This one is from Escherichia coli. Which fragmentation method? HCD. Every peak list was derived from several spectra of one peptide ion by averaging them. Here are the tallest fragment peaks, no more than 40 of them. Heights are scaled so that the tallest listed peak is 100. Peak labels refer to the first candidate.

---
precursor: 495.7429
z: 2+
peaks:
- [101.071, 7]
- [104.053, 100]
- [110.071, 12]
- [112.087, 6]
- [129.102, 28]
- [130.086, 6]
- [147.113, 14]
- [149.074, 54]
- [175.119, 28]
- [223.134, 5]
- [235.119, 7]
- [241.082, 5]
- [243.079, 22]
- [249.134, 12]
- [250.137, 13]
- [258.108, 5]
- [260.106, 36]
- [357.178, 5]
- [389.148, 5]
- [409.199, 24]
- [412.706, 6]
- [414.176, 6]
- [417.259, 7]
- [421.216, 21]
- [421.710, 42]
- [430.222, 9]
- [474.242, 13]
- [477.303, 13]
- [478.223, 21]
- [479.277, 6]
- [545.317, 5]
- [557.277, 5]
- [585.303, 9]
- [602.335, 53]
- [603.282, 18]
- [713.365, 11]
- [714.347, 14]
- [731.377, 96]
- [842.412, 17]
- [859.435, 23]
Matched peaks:
* 147.113 = y1
* 417.259 = y3
* 545.317 = y4
* 602.335 = y5
* 731.377 = y6
* 859.435 = y7
* 430.222 = y7(2+)
* 260.106 = b2
* 389.148 = b3
* 129.102 = y1-H2O
* 130.086 = y1-NH3
* 713.365 = y6-H2O
* 714.347 = y6-NH3
* 842.412 = y7-NH3
* 421.216 = y7-H2O(2+)
* 421.710 = y7-NH3(2+)
* 243.079 = b2-NH3
* 414.176 = b7-NH3(2+)
* 258.108 = QE internal
* 101.071 = imm Q
* 104.053 = imm M
* 112.087 = imm R-NH3
Peptide call: MQEGQNRK
Match confidence: 99%
Modified residues: none
Matched intensity: 68%
Bonds covered: 6 of 7
Protein: RNA polymerase-binding transcription factor DksA (dksA, P0ABS1)
Order taken from the database: N6-R7